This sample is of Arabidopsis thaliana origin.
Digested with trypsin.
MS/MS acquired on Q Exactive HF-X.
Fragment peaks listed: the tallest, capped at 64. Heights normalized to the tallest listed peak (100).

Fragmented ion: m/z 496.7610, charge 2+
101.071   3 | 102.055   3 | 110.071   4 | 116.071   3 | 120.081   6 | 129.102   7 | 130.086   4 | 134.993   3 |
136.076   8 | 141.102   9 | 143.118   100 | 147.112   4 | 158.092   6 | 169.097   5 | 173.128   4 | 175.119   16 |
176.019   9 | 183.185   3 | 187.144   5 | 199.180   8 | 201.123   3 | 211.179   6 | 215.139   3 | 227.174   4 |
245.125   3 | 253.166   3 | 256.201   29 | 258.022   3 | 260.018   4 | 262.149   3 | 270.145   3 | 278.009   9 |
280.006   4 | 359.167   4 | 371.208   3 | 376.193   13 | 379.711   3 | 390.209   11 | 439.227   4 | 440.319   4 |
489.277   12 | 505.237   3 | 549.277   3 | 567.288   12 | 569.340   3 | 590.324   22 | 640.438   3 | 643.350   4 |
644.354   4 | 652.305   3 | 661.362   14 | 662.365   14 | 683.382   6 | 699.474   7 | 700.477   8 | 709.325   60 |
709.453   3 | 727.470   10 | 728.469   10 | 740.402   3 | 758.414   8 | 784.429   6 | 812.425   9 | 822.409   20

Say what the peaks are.
mz,ion
120.081,immonium F
143.118,a1
158.092,y1-NH3
175.119,y1
256.201,a2
390.209,y3
505.237,y4
652.305,y5
709.325,y6
822.409,y7

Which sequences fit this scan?
  [Carbamidomethyl]-IIGFDNTR	90%

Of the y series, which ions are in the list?
y1, y3, y4, y5, y6 and y7.